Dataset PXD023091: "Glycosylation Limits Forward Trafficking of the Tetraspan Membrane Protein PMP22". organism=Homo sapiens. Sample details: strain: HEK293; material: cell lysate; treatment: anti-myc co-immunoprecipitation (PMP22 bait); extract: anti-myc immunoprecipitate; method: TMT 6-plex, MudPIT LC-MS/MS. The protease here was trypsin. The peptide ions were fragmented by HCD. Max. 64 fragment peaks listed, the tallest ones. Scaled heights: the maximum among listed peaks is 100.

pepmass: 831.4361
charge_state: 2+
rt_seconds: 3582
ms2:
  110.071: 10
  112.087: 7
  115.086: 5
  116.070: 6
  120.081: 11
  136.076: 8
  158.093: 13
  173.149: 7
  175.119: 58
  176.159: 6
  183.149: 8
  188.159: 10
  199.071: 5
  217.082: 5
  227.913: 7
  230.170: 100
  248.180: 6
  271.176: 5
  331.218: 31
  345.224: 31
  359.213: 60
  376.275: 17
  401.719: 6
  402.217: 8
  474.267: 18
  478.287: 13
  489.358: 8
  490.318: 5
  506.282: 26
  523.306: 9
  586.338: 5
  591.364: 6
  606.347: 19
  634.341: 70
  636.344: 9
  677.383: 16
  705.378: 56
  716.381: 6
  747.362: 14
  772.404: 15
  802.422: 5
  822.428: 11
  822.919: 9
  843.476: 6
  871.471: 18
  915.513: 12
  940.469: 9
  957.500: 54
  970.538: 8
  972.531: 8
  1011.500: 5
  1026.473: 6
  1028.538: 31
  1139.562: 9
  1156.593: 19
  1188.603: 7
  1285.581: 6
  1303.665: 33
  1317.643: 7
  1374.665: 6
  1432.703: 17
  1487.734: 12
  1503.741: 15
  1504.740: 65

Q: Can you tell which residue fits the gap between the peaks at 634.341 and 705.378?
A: That is a gap of 71.037, so it matches alanine (A) (residue mass 71.037).

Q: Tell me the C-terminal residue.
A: R, that is, arginine.

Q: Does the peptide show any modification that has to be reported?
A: Yes. Reportable: a TMT 6/10/11-plex tag on the N-terminus.

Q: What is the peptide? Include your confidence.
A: {"(tmt)-EFQAPIGSEEGLR": 0.99}

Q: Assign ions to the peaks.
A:
112.087 immonium R-NH3
120.081 immonium F
158.093 y1-NH3
175.119 y1
199.071 int(SE-H2O)
217.082 int(SE)
230.170 intact tag
271.176 y2-NH3
331.218 a1
345.224 y3
359.213 b1
474.267 y4
478.287 a2
506.282 b2
606.347 a3
634.341 b3
677.383 a4
705.378 b4
747.362 y7
802.422 b5
822.428 precursor-H2O²⁺
822.919 precursor-NH3²⁺
915.513 b6
940.469 y9-NH3
957.500 y9
972.531 b7
1011.500 y10-NH3
1028.538 y10
1139.562 y11-NH3
1156.593 y11
1188.603 b9
1303.665 y12
1317.643 b10
1374.665 b11

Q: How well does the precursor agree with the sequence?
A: Calculation gives m/z 831.4384, hence an error of -2.8 ppm.

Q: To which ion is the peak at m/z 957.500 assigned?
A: You are looking at y9 at m/z 957.500, which corresponds to the last 9 residues (PIGSEEGLR), charge 1+.

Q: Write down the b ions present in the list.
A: b1, b2, b3, b4, b5, b6, b7, b9, b10 and b11.

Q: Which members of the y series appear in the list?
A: y1, y3, y4, y7, y9, y10, y11 and y12.